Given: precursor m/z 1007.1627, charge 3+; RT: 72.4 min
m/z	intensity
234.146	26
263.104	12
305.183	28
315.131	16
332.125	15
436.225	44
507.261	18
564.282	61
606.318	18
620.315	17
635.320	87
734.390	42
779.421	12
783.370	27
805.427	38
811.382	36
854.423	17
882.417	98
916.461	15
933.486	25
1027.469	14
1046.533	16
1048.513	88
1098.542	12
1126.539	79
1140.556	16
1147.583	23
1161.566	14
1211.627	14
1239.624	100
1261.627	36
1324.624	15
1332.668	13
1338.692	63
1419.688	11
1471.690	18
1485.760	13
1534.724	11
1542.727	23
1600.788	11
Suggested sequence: VSMELGGHAPFIVFDSANVDQAVAGAMASK 0.99
Elemental formula: C132H207N35O42S2 | Theoretical neutral mass: 3018.4579 Da | Share of listed intensity explained: 85% | Bond coverage: 20 of 29 | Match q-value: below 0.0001 | Protein match: Succinate-semialdehyde dehydrogenase (ALDH5A1, A0A6J2DVH5) | Organism: Zalophus californianus | Measured neutral mass: 3018.466 Da | Order not shown by the fragments: V1-H8, P10-F11, S29-K30
Ion assignments:
234.146,y2+
263.104,internal FD
305.183,y3+
315.131,internal DQA
436.225,y4+
507.261,y5+
564.282,y6+
620.315,b12++
635.320,y7+
734.390,y8+
805.427,y9+
811.382,b8+
854.423,a9+
882.417,b9+
916.461,y10-NH3+
933.486,y10+
1048.513,y11+
1098.542,a11+
1126.539,b11+
1147.583,y12+
1211.627,a12+
1239.624,b12+
1261.627,y13+
1332.668,y14+
1338.692,b13+
1419.688,y15+
1485.760,b14+
1534.724,y16+
1600.788,b15+

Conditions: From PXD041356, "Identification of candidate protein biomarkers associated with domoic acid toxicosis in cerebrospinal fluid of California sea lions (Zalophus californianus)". The sample was prepared from Zalophus californianus. Sample conditions: material: cerebrospinal fluid; setting: stranded animals in rehabilitation, collected post-mortem. The digest was prepared with trypsin. The mass spectrometer was Orbitrap Fusion Lumos.